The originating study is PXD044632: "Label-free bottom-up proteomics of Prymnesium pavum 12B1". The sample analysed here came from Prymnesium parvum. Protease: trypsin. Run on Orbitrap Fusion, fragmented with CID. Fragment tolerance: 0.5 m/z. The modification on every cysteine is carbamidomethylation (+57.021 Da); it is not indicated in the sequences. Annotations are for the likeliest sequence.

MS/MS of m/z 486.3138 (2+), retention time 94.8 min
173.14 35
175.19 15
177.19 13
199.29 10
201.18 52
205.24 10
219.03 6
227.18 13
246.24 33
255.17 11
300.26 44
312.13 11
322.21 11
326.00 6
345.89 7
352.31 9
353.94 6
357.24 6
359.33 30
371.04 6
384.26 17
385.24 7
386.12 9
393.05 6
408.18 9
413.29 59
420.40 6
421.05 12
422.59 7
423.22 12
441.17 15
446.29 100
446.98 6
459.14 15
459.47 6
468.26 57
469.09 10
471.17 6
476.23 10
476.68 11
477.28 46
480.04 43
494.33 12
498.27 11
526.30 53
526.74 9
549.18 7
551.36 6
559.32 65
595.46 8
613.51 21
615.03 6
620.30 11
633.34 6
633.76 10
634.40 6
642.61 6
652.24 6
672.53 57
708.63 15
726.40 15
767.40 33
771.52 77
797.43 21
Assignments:
| m/z | ion |
|---|---|
| 175.19 | y1+ |
| 246.24 | y2+ |
| 359.33 | y3+ |
| 446.29 | y4+ |
| 559.32 | y5+ |
| 672.53 | y6+ |
| 771.52 | y7+ |
| 201.18 | b2+ |
| 300.26 | b3+ |
| 413.29 | b4+ |
| 526.30 | b5+ |
| 613.51 | b6+ |
| 726.40 | b7+ |
| 797.43 | b8+ |
| 595.46 | b6-H2O+ |
| 708.63 | b7-H2O+ |
| 173.14 | a2+ |
| 477.28 | precursor-H2O++ |
Peptide call: SLVLLSLAR
Match confidence: 0.99
Mods: none
Mass error: -4.6 ppm
Share of listed intensity explained: 59%
Bonds covered: 7 of 8
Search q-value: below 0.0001
Species: Prymnesium parvum
Observed mass: 970.613 Da
Stretches of unproven order: S1-L2